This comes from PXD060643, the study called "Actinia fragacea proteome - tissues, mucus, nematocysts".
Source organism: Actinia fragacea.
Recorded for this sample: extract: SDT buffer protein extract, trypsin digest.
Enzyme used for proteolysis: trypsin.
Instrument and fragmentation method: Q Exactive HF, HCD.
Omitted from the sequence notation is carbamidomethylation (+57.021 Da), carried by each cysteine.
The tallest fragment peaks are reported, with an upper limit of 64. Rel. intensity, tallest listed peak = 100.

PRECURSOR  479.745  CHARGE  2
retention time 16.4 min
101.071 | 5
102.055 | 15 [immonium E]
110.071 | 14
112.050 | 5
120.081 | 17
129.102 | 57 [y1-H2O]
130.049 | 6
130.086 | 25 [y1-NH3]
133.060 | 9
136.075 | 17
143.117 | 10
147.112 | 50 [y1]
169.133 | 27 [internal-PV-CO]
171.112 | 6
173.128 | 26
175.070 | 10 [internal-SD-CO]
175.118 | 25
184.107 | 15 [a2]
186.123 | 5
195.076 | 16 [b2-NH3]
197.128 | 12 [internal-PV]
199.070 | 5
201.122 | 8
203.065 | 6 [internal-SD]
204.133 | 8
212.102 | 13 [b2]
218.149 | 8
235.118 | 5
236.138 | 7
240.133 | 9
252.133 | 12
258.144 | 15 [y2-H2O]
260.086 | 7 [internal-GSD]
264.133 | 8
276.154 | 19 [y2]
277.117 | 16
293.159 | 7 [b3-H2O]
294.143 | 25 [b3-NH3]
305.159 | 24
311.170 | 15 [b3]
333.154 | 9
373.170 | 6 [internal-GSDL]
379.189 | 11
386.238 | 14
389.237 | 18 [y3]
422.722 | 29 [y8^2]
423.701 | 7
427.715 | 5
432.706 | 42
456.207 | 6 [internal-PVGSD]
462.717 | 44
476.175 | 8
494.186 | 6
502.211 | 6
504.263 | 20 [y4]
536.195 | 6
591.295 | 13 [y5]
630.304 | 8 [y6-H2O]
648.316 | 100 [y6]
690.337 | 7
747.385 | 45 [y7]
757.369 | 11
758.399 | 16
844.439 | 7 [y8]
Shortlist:
* NPVGSDLEK 99%
Modifications: none
Formula: C40H67N11O16
Share of listed intensity explained: 57%
Cleavages seen: 8 of 8
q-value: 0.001
Observed mass: 957.475 Da
Stretches of unproven order: none